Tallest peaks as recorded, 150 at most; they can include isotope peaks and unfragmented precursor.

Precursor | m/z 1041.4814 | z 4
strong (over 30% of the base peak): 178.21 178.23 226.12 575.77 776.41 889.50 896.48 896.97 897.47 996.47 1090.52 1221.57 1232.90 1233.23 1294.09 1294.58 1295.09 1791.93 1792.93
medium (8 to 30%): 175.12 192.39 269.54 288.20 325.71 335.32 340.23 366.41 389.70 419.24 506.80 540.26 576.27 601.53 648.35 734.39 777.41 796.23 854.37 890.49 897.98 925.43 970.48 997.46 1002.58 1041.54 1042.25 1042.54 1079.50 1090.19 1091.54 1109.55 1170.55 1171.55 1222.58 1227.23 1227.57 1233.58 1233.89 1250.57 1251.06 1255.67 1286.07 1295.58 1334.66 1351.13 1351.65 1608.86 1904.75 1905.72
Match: (ac)-AEPQPPSGGLTDEAALSC(cam)C(cam)SDADPSTK(gg)DFLLQQTMLR
Match confidence: probable
Precursor mass error: +0.9 ppm
Source protein: Lactoylglutathione lyase (GLO1, Q04760)
Precursor neutral mass: 4161.896 Da
Residues whose order the peaks leave open: A1-L16, S20-D23, P24-F29, Q33-T34
Matched peaks:
y1	175.12
y2	288.20
y3	419.24
y5	648.35
y6	776.41
y6+i	777.41
y7	889.50
y14^2	896.48
y14^2+i	896.97
y14^2+2i	897.47
y14^2+3i	897.98
y8	1002.58
y18^2	1090.52
y19^2	1170.55
y20^2	1250.57
y20^2+i	1251.06
y21^2	1294.09
y21^2+i	1294.58
y21^2+2i	1295.09
y21^2+3i	1295.58
y14	1791.93
y14+i	1792.93

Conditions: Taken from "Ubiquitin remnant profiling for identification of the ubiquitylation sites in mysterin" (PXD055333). Taxonomy: Homo sapiens. Experimental condition: strain: HEK293T; material: cells; genotype: mysterin RING finger and RZ finger mutant (H4014N/H4509A) overexpression; extract: K-ε-GG ubiquitin remnant peptide enrichment. The protease used was trypsin. Instrument used: Orbitrap Fusion Lumos. Fragmentation used: HCD.